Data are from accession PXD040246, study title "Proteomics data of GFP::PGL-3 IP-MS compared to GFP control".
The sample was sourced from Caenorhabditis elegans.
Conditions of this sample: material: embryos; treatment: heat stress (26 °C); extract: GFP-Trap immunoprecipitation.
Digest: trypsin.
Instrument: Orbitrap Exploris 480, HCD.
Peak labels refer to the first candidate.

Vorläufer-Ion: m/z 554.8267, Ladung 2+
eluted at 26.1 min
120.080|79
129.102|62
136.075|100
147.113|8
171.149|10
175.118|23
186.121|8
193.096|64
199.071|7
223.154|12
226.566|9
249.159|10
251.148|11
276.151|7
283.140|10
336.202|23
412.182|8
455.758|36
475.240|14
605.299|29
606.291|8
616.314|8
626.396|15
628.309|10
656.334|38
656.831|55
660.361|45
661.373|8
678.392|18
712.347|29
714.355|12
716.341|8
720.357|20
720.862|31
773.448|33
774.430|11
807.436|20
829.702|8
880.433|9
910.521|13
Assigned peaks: y1 +R = 175.118, y6 = 660.361, y7 +I = 773.448, y8++ +H = 455.758, b3 +VVH = 336.202, a2 = 171.149
Ranking:
  VVHISEGVIR 90%
Molecular formula: C49H85N15O14; Theoretical neutral mass: 1107.6400 Da; Precursor error: -1.1 ppm; Intensity explained: 18%; Cleavages seen: 4 of 9; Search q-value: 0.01; Protein match: B-related factor 1 (brf-1, A0A131MCT5); Neutral mass: 1107.639 Da; Order not shown by the fragments: S5-I9